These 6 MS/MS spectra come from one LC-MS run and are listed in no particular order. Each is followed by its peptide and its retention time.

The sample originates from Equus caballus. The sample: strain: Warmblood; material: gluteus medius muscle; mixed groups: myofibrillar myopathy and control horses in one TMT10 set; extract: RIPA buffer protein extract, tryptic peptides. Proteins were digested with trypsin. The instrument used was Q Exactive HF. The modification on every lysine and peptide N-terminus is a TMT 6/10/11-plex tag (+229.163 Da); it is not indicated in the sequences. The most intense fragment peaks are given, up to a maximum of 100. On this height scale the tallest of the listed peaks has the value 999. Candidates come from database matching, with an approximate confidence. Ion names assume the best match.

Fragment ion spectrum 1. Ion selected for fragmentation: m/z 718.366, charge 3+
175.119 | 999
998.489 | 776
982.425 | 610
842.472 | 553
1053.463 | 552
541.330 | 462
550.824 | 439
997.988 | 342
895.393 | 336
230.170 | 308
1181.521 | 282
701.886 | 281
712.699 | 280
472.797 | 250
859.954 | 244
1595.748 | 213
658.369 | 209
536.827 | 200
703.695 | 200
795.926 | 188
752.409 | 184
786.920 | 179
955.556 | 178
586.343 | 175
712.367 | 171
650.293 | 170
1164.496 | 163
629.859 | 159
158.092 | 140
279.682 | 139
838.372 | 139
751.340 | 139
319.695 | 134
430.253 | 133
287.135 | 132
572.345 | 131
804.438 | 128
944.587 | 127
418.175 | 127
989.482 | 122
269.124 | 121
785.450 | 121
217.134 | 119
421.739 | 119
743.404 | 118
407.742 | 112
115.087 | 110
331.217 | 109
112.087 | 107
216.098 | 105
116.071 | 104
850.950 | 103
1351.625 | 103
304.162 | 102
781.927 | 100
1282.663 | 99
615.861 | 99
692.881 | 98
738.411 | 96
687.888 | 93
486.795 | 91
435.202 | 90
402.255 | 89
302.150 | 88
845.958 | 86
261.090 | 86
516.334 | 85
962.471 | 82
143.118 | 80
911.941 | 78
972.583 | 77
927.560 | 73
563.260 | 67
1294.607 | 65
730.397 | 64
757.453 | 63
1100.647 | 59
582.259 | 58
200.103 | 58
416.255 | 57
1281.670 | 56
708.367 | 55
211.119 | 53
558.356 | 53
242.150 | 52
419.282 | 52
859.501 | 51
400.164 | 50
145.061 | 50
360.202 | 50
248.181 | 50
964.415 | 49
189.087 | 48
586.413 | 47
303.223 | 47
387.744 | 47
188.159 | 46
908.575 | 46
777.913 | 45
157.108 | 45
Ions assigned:
175.119: y1
304.162: y2
435.202: y3
563.260: y4
650.293: y5
751.340: y6
838.372: y7
895.393: y8
982.425: y9
1053.463: y10
1181.521: y11
1294.607: y12
1351.625: y13
1595.748: y15
911.941: y17 2+
331.217: b1
402.255: b2
558.356: b3
279.682: b3 2+
859.501: b6
430.253: b6 2+
972.583: b7
486.795: b7 2+
1100.647: b8
550.824: b8 2+
586.343: b9 2+
629.859: b10 2+
658.369: b11 2+
701.886: b12 2+
752.409: b13 2+
795.926: b14 2+
859.954: b15 2+
157.108: y1-H2O
158.092: y1-NH3
287.135: y2-NH3
418.175: y3-NH3
964.415: y9-H2O
1164.496: y11-NH3
582.259: y11-H2O 2+
541.330: b3-NH3
319.695: b4-NH3 2+
785.450: b5-NH3
842.472: b6-NH3
421.739: b6-NH3 2+
955.556: b7-NH3
692.881: b12-H2O 2+
743.404: b13-H2O 2+
786.920: b14-H2O 2+
850.950: b15-H2O 2+
303.223: a1
944.587: a7
712.367: precursor-H2O 3+
712.699: precursor-NH3 3+
145.061: internal-SG
189.087: internal-ST
200.103: internal-QA
216.098: internal-SQ
242.150: internal-IQ
261.090: internal-ME
302.150: internal-PFG
112.087: immonium R-NH3
230.170: cleaved tag
Matches:
1. TARPFGIQASGSTSQMER, probability 99%
RT (min): 44.8

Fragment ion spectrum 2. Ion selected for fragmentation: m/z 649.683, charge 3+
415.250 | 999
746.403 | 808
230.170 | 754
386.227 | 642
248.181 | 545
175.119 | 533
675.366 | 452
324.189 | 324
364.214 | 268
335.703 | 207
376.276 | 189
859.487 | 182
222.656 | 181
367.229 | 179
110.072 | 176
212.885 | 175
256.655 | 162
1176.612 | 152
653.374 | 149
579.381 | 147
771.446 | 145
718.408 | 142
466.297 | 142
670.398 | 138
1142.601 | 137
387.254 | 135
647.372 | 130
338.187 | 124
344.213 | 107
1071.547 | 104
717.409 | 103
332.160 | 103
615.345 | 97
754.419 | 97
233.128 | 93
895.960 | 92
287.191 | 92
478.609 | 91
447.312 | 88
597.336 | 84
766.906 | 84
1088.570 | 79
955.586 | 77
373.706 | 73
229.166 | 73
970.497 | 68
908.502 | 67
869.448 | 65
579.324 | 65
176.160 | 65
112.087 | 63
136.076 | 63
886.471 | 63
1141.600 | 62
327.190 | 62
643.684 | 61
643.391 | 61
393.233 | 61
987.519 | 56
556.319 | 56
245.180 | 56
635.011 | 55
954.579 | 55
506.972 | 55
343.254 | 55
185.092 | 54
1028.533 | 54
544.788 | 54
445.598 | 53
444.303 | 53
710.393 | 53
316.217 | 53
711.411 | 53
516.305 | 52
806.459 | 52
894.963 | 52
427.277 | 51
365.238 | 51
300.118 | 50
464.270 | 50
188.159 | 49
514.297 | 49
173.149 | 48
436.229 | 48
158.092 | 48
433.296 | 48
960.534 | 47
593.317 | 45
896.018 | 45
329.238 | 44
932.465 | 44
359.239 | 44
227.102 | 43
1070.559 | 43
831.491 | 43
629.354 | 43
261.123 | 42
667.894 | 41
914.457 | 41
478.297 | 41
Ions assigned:
175.119: y1
444.303: y3
222.656: y3 2+
670.398: y5
335.703: y5 2+
771.446: y6
386.227: y6 2+
886.471: y7
987.519: y8
1088.570: y9
544.788: y9 2+
766.906: y13 2+
287.191: b1
415.250: b2
675.366: b4
746.403: b5
859.487: b6
960.534: b7
1176.612: b9
158.092: y1-NH3
427.277: y3-NH3
556.319: y4-NH3
653.374: y5-NH3
327.190: y5-NH3 2+
754.419: y6-NH3
869.448: y7-NH3
970.497: y8-NH3
1070.559: y9-H2O
1071.547: y9-NH3
387.254: a2
647.372: a4
718.408: a5
831.491: a6
643.684: precursor-H2O 3+
227.102: internal-PE
233.128: internal-PY-CO
261.123: internal-PY
332.160: internal-PYA
112.087: immonium R-NH3
136.076: immonium Y
230.170: cleaved tag
Matches:
1. GQPYAITTDTPELRR, probability 99%
RT (min): 50.8

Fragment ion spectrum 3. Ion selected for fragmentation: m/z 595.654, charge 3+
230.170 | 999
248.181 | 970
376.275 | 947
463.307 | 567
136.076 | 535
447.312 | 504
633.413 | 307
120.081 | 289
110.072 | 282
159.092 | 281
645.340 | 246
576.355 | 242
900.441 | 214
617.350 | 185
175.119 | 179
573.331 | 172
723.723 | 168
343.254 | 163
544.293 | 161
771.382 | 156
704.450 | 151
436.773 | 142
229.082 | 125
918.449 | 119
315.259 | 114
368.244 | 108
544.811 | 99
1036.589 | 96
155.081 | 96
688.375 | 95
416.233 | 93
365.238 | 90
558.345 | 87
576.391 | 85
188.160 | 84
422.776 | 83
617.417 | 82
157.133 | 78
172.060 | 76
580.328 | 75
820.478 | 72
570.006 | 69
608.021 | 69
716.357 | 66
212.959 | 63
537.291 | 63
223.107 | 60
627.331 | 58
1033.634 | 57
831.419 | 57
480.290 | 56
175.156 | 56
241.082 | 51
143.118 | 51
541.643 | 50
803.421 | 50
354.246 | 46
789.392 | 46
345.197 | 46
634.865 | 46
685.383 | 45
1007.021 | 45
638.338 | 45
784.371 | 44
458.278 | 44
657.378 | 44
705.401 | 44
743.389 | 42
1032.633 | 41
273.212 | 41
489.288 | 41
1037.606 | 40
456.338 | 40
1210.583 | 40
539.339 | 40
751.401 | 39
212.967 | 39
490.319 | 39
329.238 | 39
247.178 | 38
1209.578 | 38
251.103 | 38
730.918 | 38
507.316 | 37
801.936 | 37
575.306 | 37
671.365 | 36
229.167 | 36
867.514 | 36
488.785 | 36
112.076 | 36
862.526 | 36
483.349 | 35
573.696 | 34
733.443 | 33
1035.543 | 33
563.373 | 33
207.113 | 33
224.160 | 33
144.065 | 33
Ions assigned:
376.275: y1
463.307: y2
576.391: y3
633.413: y4
704.450: y5
867.514: y6
416.233: b2
544.293: b3
645.340: b4
831.419: b5
918.449: b6
1209.578: b9
627.331: b4-H2O
900.441: b6-H2O
617.350: a4
803.421: a5
136.076: immonium Y
159.092: immonium W
230.170: cleaved tag
1210.583: b9 iso1
Matches:
1. GEQTWSYAGISK, probability 99%
RT (min): 63.3

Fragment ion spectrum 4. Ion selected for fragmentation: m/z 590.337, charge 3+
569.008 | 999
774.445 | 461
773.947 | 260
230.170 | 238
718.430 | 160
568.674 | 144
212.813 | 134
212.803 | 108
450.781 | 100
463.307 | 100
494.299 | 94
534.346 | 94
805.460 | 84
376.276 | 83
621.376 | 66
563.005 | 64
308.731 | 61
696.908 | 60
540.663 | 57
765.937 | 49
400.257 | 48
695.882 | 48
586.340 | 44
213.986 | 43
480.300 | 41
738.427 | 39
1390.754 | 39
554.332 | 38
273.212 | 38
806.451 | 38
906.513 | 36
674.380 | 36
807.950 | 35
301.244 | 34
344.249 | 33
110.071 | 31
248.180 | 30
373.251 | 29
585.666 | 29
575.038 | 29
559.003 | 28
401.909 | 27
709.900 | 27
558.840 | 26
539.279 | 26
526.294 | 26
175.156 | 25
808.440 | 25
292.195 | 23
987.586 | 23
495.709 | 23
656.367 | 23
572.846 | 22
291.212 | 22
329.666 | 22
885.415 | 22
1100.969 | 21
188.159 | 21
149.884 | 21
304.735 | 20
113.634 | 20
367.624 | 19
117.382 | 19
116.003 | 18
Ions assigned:
376.276: y1
463.307: y2
534.346: y3
621.376: y4
718.430: y5
805.460: y6
906.513: y7
696.908: y9 2+
526.294: b5 2+
987.586: b5-CH4SO
569.008: precursor-CH4SO 3+
230.170: cleaved tag
806.451: y6 iso1
Matches:
1. M[Oxidation]KETSPSASK, probability 99%
RT (min): 29.5

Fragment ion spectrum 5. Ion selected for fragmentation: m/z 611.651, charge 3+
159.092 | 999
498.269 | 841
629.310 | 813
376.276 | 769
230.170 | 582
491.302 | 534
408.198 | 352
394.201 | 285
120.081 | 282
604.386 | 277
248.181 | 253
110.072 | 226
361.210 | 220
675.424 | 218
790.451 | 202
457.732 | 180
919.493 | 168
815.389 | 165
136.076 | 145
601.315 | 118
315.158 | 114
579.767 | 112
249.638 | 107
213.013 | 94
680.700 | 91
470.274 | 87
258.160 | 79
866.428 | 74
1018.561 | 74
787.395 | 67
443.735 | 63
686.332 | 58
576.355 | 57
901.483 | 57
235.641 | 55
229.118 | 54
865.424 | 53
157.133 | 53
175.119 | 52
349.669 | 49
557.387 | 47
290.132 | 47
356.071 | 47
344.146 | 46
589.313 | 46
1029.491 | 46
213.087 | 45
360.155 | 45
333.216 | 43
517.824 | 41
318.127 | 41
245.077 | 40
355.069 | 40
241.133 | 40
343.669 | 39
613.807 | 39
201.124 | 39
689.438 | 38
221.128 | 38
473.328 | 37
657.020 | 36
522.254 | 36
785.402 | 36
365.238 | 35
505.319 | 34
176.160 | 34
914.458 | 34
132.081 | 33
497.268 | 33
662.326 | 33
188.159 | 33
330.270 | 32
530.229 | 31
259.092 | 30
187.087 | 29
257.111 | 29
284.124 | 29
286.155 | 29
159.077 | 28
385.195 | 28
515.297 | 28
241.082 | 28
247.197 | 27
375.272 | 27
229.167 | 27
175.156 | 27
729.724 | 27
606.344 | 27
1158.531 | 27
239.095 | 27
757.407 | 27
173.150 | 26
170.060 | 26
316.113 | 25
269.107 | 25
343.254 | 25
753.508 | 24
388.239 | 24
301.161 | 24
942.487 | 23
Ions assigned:
376.276: y1
491.302: y2
604.386: y3
675.424: y4
790.451: y5
919.493: y6
1018.561: y7
361.210: b1
498.269: b2
249.638: b2 2+
629.310: b3
315.158: b3 2+
815.389: b4
408.198: b4 2+
914.458: b5
457.732: b5 2+
522.254: b6 2+
1158.531: b7
579.767: b7 2+
901.483: y6-H2O
333.216: a1
470.274: a2
601.315: a3
787.395: a4
201.124: internal-VE-CO
229.118: internal-VE
245.077: internal-ED
258.160: internal-WV-CO
269.107: internal-HM
286.155: internal-WV
290.132: internal-MW-CO
316.113: internal-EDA
318.127: internal-MW
344.146: internal-VED
530.229: internal-WVED
110.072: immonium H
159.092: immonium W
230.170: cleaved tag
Matches:
1. MHMWVEDALDK, probability 99%
RT (min): 74.7

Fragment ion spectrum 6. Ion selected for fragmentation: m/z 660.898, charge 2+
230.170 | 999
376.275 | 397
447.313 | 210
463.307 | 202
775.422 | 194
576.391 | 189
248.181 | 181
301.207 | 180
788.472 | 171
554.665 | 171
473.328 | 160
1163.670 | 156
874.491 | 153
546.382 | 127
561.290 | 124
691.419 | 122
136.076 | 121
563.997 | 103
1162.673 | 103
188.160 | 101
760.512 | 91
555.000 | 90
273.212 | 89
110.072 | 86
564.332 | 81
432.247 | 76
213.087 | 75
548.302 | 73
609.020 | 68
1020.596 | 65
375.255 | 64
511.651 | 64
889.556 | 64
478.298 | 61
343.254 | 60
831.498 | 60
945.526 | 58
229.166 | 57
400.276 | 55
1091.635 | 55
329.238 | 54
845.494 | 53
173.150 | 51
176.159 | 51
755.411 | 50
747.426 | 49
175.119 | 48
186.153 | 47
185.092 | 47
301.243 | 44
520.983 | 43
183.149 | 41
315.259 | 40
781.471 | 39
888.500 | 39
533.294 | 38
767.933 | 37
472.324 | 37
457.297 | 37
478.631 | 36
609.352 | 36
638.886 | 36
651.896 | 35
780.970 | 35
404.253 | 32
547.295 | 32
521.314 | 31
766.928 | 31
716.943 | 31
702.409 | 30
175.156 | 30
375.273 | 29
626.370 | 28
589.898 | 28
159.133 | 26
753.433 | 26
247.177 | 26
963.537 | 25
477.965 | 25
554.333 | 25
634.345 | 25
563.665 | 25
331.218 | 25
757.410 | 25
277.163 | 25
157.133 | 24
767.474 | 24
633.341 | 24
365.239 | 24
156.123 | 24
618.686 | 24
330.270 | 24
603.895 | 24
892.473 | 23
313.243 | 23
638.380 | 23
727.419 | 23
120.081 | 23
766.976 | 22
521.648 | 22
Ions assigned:
376.275: y1
447.313: y2
546.382: y3
760.512: y5
889.556: y6
1020.596: y7
301.207: b1
432.247: b2
561.290: b3
775.422: b5
874.491: b6
945.526: b7
757.410: b5-H2O
273.212: a1
404.253: a2
533.294: a3
747.426: a5
651.896: precursor-H2O 2+
230.170: cleaved tag
Matches:
1. AMETLVAK, probability 99%
RT (min): 57.5